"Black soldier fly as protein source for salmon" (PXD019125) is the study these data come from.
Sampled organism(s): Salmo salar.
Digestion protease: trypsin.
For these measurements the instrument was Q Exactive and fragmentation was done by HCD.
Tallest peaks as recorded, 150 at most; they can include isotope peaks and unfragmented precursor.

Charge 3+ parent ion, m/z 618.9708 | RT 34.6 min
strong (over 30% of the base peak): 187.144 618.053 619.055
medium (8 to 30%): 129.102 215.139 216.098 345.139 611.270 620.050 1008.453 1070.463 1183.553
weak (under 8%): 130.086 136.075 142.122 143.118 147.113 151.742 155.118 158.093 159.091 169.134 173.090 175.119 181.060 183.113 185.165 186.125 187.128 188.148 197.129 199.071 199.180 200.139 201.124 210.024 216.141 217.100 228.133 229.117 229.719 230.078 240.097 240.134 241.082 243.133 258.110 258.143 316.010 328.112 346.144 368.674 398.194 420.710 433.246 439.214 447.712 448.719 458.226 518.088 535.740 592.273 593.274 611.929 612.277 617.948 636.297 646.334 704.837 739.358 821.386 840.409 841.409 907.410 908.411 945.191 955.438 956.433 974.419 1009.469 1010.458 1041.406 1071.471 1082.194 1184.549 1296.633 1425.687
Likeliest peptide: TLSQEILDDTKGDYEK
Probability: 0.99
Molecular formula: C79H127N19O32
Monoisotopic mass: 1853.8895 Da
Precursor mass error: +0.6 ppm
Intensity explained: 46%
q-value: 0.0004
Protein: Annexin (ANXA1, B5XCU8)
Location: 314-329
What each peak is: 129.10 is y1-H2O; 130.09 is y1-NH3; 136.08 is immonium Y; 147.11 is y1; 183.11 is internal LS-H2O; 186.13 is internal KG; 187.14 is a2; 188.15 is a2 isotope; 197.13 is b2-H2O; 201.12 is internal LS; 215.14 is b2; 216.10 is internal SQ; 216.14 is b2 isotope; 217.10 is internal SQ isotope; 229.12 is internal LD; 240.10 is internal QE-H2O; 243.13 is internal EI; 258.11 is internal QE; 258.14 is y2-H2O; 345.14 is internal SQE; 346.14 is internal SQE isotope; 420.71 is y7^2; 439.21 is y3; 458.23 is internal LSQE; 535.74 is y9^2; 592.27 is y10^2; 611.27 is y5; 612.28 is y5 isotope; 704.84 is y12-NH3^2; 739.36 is y6; 840.41 is y7; 841.41 is y7 isotope; 955.44 is y8; 956.43 is y8 isotope; 1070.46 is y9; 1071.47 is y9 isotope; 1183.55 is y10; 1184.55 is y10 isotope; 1296.63 is y11; 1425.69 is y12